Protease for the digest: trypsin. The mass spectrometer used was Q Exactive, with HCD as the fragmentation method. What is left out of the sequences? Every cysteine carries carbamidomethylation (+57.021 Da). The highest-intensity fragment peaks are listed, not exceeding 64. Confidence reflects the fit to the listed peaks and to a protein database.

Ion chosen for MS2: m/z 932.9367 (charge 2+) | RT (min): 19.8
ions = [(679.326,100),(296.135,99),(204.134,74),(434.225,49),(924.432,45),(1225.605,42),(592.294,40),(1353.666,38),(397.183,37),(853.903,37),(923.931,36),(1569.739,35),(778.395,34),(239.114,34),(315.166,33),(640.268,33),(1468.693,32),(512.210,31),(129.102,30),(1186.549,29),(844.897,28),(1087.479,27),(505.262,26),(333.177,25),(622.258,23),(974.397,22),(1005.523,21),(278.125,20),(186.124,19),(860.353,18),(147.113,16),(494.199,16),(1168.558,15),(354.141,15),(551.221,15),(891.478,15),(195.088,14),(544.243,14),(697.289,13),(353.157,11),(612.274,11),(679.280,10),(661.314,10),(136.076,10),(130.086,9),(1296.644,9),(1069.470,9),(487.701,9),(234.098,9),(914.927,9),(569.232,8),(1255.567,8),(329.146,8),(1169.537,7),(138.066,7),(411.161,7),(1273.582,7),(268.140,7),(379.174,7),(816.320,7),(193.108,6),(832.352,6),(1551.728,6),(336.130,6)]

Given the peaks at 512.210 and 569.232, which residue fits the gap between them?
With a residue mass of 57.021, glycine (G) matches the gap of 57.022.

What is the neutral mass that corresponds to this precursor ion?
Neutral mass = 2 × (m/z − 1.00728) = 1863.859 Da.

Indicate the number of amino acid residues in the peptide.
Length: 19 residues.

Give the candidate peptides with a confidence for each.
TGHTDGAGYNLVSSATEGK
How sure: 0.99
Runners-up: n/a

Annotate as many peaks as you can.
679.33 [y7]; 296.14 [b3]; 204.13 [y2]; 434.23 [y4]; 924.43 [precursor-NH3(2+)]; 1225.61 [y12]; 592.29 [y6]; 1353.67 [y14]; 397.18 [b4]; 853.90 [y17(2+)]; 923.93 [precursor-H2O(2+)]; 1569.74 [y16]; 778.40 [y8]; 239.11 [internal HT]; 315.17 [y3-H2O]; 640.27 [b7]; 1468.69 [y15]; 512.21 [b5]; 129.10 [y1-H2O]; 1186.55 [b12]; 844.90 [y17-H2O(2+)]; 1087.48 [b11]; 505.26 [y5]; 333.18 [y3]; 622.26 [b7-H2O]; 974.40 [b10]; 1005.52 [y10]; 278.13 [b3-H2O]; 186.12 [y2-H2O]; 860.35 [b9]; 147.11 [y1]; 494.20 [b5-H2O]; 354.14 [internal HTD]; 551.22 [b6-H2O]; 891.48 [y9]; 195.09 [internal GH]; 544.24 [b11(2+)]; 697.29 [b8]; 612.27 [a7]; 679.28 [b8-H2O]; 661.31 [y7-H2O]; 136.08 [imm Y]; 130.09 [y1-NH3]; 1296.64 [y13]; 1069.47 [b11-H2O]; 487.70 [b10(2+)]; 569.23 [b6]; 1255.57 [b13-H2O]; 411.16 [internal GHTD]; 1273.58 [b13]; 268.14 [a3]; 379.17 [b4-H2O]; 1551.73 [y16-H2O]; 336.13 [internal HTD-H2O]

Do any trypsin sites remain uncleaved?
There are none.

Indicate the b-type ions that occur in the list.
b3, b4, b5, b6, b7, b8, b9, b10, b11, b12 and b13.

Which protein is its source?
serine-type D-Ala-D-Ala carboxypeptidase (dacA, B6EIF6), residues 232 to 250.